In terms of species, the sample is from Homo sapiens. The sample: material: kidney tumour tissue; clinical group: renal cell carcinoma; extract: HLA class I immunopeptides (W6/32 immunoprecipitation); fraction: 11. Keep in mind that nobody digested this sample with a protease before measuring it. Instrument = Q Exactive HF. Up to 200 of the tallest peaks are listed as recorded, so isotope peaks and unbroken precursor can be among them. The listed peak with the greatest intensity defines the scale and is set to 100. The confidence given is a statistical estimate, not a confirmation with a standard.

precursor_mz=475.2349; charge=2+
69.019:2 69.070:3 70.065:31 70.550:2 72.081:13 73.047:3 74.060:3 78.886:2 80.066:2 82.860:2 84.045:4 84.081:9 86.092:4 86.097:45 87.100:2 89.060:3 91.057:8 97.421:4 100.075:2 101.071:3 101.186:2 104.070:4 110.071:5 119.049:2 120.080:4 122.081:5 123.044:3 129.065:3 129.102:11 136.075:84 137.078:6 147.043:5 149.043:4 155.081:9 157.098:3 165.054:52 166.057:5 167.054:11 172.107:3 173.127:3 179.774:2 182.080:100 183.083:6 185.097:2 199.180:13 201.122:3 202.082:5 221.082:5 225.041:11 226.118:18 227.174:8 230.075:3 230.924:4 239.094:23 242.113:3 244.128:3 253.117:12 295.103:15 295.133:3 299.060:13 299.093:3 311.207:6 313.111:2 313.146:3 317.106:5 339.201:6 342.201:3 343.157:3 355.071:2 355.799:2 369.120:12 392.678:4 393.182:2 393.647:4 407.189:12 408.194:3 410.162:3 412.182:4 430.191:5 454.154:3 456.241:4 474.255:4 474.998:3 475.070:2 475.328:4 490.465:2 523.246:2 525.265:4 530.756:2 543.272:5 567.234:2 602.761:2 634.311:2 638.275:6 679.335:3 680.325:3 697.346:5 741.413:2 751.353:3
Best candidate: ILDNSPGAY
Match confidence: almost certain, 99%
Also possible: none found
Modified residues: none
Mass error: -0.0 ppm
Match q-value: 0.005
Taxon: Homo sapiens
Measured neutral mass: 948.455 Da
Assignments: 70.065 (imm. P) | 86.097 (imm. L/I) | 87.100 (imm. L/I 13C) | 101.071 (GA-CO internal) | 129.065 (GA internal) | 136.075 (imm. Y) | 137.078 (imm. Y 13C) | 155.081 (PG internal) | 182.080 (y1) | 183.083 (y1 13C) | 199.180 (a2) | 202.082 (NS internal) | 226.118 (PGA internal) | 227.174 (b2) | 230.075 (DN internal) | 242.113 (SPG internal) | 253.117 (y2) | 299.093 (DNS-H2O internal) | 313.146 (SPGA internal) | 317.106 (DNS internal) | 342.201 (b3) | 343.157 (LDN internal) | 407.189 (y4) | 408.194 (y4 13C) | 430.191 (LDNS internal) | 456.241 (b4) | 525.265 (b5-H2O) | 543.272 (b5) | 679.335 (b7-H2O) | 680.325 (b7-NH3) | 697.346 (b7) | 751.353 (b8-NH3)